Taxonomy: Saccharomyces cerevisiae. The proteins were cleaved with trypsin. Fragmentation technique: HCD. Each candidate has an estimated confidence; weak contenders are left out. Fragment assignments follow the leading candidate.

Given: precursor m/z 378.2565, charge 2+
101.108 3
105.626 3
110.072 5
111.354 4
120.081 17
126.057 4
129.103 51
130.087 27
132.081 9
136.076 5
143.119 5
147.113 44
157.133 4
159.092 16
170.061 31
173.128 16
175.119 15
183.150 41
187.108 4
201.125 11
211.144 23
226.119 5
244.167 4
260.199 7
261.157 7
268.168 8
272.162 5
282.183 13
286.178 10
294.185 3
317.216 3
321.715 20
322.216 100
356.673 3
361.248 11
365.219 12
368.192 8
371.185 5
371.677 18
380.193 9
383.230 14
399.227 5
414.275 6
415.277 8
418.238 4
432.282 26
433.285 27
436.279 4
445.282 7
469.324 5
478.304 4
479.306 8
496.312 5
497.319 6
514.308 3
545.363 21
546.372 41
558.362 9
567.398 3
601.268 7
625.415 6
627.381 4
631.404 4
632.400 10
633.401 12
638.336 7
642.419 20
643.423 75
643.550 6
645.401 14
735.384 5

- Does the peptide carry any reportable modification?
  No reportable modification.

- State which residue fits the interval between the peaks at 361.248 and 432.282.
  The spacing comes out at 71.034. That corresponds to alanine (A), residue mass 71.037.

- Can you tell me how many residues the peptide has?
  Number of residues: 7.

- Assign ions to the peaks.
  147.113 → y1 +K
260.199 → y2 +L
361.248 → y3 +T
432.282 → y4 +A
545.363 → y5 +L
642.419 → y6 +P
321.715 → y6 2+
211.144 → b2 +IP
496.312 → b5 +LAT
129.103 → y1-H2O
130.087 → y1-NH3
414.275 → y4-H2O
478.304 → b5-H2O
183.150 → a2
268.168 → internal LAT-H2O
282.183 → internal PLA
286.178 → internal LAT
383.230 → internal PLAT
101.108 → Imm-K

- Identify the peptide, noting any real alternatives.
  IPLATLK
Confidence: 0.99

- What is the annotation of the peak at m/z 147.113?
  m/z 147.113: y1, the last residue (K), charge 1+.

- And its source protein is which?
  Probable alcohol acetyltransferase (IMO32, P53219), residues 254 to 260.

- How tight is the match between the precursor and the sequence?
  Referenced to the computed m/z of 378.2549, the error is +4.2 ppm.

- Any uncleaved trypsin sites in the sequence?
  No missed sites.